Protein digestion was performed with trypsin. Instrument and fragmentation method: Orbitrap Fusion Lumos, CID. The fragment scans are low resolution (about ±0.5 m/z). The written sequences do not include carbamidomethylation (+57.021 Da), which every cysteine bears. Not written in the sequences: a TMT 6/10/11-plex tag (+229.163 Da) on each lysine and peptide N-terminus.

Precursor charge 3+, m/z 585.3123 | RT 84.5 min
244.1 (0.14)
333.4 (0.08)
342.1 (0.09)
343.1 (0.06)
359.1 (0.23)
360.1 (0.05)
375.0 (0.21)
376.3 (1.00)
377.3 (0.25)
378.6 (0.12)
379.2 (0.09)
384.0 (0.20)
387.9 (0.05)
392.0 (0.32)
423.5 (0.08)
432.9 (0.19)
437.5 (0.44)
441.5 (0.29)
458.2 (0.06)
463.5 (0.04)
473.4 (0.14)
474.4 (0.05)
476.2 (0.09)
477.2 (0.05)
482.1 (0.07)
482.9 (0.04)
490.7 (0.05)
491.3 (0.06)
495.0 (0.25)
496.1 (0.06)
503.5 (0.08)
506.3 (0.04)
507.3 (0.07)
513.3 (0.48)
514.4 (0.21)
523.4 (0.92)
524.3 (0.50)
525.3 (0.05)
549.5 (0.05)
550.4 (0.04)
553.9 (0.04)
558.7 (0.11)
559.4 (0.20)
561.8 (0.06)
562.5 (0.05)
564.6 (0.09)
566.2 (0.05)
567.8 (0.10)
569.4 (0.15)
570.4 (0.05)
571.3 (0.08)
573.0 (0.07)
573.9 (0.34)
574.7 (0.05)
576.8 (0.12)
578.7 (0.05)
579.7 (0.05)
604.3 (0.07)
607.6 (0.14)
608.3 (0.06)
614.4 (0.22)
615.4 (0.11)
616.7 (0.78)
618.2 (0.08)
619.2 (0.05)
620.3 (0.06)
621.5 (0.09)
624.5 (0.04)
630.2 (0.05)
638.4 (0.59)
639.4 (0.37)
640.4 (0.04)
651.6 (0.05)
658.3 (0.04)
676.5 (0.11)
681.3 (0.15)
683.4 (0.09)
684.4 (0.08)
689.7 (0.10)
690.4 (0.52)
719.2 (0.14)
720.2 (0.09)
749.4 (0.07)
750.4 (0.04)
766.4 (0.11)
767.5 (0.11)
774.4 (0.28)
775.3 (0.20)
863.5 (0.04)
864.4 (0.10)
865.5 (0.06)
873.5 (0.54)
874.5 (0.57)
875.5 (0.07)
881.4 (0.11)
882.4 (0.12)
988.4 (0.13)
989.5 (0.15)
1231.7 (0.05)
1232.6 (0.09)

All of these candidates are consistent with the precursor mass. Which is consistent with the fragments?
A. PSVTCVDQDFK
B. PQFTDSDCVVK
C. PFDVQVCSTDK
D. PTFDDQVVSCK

PSVTCVDQDFK, listed as A.

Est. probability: 0.99
What each peak is:
376.3 → y1
377.3 → y1 isotope
387.9 → b5 2+
437.5 → b6 2+
441.5 → y5 2+
495.0 → b7 2+
513.3 → b3
514.4 → b3 isotope
523.4 → y2
558.7 → b8 2+
614.4 → b4
615.4 → b4 isotope
616.7 → b9 2+
620.3 → y3-H2O
621.5 → y8 2+
638.4 → y3
689.7 → b10 2+
749.4 → y4-NH3
750.4 → y4-NH3 isotope
766.4 → y4
774.4 → b5
863.5 → y5-H2O
864.4 → y5-NH3
865.5 → y5-NH3 isotope
873.5 → b6
881.4 → y5
988.4 → b7
1231.7 → b9